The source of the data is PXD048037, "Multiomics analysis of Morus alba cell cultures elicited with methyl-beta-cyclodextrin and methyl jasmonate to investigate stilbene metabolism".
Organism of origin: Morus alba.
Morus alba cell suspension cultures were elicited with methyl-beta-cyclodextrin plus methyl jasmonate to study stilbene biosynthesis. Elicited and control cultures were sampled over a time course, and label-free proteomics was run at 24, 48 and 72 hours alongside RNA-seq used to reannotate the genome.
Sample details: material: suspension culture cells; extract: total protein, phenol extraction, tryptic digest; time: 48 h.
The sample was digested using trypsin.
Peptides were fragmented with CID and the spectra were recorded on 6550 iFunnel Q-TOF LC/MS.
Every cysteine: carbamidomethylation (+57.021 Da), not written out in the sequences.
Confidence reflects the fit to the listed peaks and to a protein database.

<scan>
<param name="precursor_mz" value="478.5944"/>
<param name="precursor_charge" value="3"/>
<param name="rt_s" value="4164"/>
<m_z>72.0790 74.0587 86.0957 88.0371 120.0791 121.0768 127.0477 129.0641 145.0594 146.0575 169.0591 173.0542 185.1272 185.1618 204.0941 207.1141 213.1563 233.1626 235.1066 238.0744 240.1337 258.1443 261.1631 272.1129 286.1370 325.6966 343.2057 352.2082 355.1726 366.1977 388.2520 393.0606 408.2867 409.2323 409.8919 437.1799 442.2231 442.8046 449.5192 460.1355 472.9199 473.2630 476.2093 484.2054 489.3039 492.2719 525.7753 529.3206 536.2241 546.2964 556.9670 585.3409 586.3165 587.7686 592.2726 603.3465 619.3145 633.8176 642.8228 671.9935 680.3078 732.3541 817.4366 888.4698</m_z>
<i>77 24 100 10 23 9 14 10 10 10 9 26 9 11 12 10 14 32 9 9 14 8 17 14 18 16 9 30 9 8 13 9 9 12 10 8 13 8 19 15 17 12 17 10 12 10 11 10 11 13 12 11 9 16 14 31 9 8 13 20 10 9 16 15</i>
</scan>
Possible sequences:
#1 GDLFLADVNTQLK (prob. 99%)
Modified residues: none; Formula: C64H104N16O21; Monoisotopic mass: 1432.7562 Da; Mass error: +3.6 ppm; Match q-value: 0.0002; Precursor neutral mass: 1432.761 Da
Annotation:
y1^2 +K	74.06
y3 +QL	388.25
y4 +T	489.30
y5 +N	603.35
y7 +DV	817.44
y7^2	409.23
y8 +A	888.47
b2 +GD	173.05
b3 +L	286.14
b5 +FL	546.30
b7 +AD	732.35
y5-H2O	585.34
y5-NH3	586.32
y9-H2O^2	492.27
a2	145.06
a3	258.14
prec-NH3^3	472.92
LA internal	185.13
Imm-V	72.08
Imm-L/I	86.10
Imm-F	120.08